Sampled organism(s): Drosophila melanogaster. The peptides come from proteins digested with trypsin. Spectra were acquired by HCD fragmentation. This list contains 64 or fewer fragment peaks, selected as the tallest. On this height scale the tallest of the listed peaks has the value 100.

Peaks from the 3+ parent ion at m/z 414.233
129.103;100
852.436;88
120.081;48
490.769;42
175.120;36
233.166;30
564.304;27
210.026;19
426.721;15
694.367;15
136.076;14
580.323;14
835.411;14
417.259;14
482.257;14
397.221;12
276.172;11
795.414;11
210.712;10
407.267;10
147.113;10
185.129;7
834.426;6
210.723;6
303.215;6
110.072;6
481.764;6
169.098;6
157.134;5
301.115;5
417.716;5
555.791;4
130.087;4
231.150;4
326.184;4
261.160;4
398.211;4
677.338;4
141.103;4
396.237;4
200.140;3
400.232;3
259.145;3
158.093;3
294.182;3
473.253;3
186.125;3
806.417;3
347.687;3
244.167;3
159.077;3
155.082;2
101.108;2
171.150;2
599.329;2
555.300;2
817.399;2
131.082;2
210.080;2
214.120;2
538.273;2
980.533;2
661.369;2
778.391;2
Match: IFKGTNYNKR
Confidence in the match: 0.99
Modified residues: none
Calculated monoisotopic mass: 1239.6724 Da
Matched intensity: 65%
Residues whose order the peaks leave open: none
Fragment ions: 852.436 = y7+ | 120.081 = Imm-F | 490.769 = y8++ | 175.120 = y1+ | 233.166 = a2+ | 564.304 = y9++ | 426.721 = y7++ | 694.367 = y5+ | 136.076 = Imm-Y | 580.323 = y4+ | 835.411 = y7-NH3+ | 417.259 = y3+ | 482.257 = y8-NH3++ | 276.172 = int(FK) | 795.414 = y6+ | 834.426 = y7-H2O+ | 303.215 = y2+ | 481.764 = y8-H2O++ | 417.716 = y7-H2O++ | 555.791 = y9-NH3++ | 261.160 = b2+ | 398.211 = y6++ | 677.338 = y5-NH3+ | 400.232 = y3-NH3+ | 158.093 = y1-NH3+ | 186.125 = b3-H2O++ | 806.417 = b7-H2O+ | 347.687 = y5++ | 159.077 = int(GT) | 101.108 = Imm-K | 555.300 = y9-H2O++ | 131.082 = int(GT-CO) | 980.533 = y8+ | 661.369 = b6+ | 778.391 = y6-NH3+